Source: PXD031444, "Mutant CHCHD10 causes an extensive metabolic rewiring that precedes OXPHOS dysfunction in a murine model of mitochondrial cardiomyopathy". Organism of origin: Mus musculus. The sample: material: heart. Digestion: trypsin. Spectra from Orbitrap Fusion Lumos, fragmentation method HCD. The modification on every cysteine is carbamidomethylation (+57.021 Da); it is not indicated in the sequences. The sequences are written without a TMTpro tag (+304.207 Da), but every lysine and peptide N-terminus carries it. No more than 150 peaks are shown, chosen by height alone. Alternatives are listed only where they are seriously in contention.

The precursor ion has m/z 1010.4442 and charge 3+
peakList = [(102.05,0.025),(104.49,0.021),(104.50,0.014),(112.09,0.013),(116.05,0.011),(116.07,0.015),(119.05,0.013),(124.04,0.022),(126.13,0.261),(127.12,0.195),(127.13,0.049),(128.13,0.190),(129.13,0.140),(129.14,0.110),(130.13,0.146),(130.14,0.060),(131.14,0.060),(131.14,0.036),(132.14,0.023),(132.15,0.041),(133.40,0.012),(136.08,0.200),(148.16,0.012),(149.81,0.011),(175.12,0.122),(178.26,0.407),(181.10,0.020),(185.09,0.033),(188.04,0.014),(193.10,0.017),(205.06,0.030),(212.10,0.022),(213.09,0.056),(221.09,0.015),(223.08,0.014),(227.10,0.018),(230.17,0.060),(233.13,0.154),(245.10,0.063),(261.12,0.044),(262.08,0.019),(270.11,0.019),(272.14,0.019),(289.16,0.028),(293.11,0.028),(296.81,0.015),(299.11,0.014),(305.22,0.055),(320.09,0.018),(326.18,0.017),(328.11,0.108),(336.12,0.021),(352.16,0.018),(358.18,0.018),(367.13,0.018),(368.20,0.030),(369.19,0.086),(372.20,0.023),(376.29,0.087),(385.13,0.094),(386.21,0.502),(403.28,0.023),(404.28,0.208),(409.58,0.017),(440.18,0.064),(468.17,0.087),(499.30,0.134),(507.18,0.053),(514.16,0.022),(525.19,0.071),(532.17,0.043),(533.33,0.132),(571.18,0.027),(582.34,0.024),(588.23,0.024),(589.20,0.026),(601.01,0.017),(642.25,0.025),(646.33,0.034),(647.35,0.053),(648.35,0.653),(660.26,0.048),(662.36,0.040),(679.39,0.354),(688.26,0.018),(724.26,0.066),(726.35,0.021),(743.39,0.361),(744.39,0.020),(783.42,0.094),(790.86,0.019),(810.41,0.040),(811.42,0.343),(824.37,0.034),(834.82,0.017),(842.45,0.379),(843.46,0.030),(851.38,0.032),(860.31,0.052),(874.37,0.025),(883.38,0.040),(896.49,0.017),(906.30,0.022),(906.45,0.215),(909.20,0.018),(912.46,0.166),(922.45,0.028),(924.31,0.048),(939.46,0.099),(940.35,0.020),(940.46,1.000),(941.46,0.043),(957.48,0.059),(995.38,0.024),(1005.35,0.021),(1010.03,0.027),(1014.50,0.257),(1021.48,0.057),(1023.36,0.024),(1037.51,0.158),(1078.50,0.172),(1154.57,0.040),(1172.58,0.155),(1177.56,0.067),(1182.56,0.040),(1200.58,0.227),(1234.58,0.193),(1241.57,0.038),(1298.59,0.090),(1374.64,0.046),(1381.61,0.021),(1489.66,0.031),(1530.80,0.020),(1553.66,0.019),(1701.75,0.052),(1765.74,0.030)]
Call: VEDYEPYPDDGM(ox)GYGDYPM(ox)LPNR
Confidence: 99%
Mods: oxidation on M12 and oxidation on M19
Precursor error: +1.3 ppm
Bonds covered: 18 of 22
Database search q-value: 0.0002
Residues whose order the peaks leave open: P8-M12
Assigned peaks: y1 at 175.12 | y2 at 289.16 | y3 at 386.21 | y4 at 499.30 | y5 at 646.33 | y6 at 743.39 | y6++ at 372.20 | y7 at 906.45 | y8 at 1021.48 | y9 at 1078.50 | y10 at 1241.57 | y11 at 1298.59 | b1 at 404.28 | b2 at 533.33 | b3 at 648.35 | b4 at 811.42 | b5 at 940.46 | b6 at 1037.51 | b7 at 1200.58 | y2-NH3 at 272.14 | y3-H2O at 368.20 | y3-NH3 at 369.19 | y5-CH4SO at 582.34 | y6-CH4SO at 679.39 | y6-NH3 at 726.35 | y7-CH4SO at 842.45 | y8-CH4SO at 957.48 | y9-CH4SO at 1014.50 | y10-CH4SO at 1177.56 | y11-CH4SO at 1234.58 | y14-CH4SO at 1553.66 | y16-CH4SO at 1765.74 | b5-H2O at 922.45 | b7-H2O at 1182.56 | a1 at 376.29 | a4 at 783.42 | a5 at 912.46 | a7 at 1172.58 | int PD-CO at 185.09 | int GY-CO at 193.10 | int GM(ox) at 205.06 | int PN at 212.10 | int PD at 213.09 | int GY at 221.09 | int EP at 227.10 | int PY-CO at 233.13 | int PM(ox) at 245.10 | int PY at 261.12 | int GM(ox)G at 262.08 | int YE at 293.11 | int DGM(ox) at 320.09 | int PDD at 328.11 | int YGD at 336.12 | int PYP at 358.18 | int PDDG at 385.13 | int PDDGM(ox) at 532.17 | int PYPDD at 588.23 | int PDDGM(ox)G at 589.20 | immonium E at 102.05 | immonium R-NH3 at 112.09 | immonium Y at 136.08 | whole tag at 305.22 | reporter ion at 126.13 | reporter ion at 127.12 | reporter ion at 127.13 | reporter ion at 128.13 | reporter ion at 129.13 | reporter ion at 129.14 | reporter ion at 130.13 | reporter ion at 130.14 | reporter ion at 131.14 | reporter ion at 131.14 | reporter ion at 132.14 | reporter ion at 132.15 | y6 13C at 744.39 | y7-CH4SO 13C at 843.46 | b5 13C at 941.46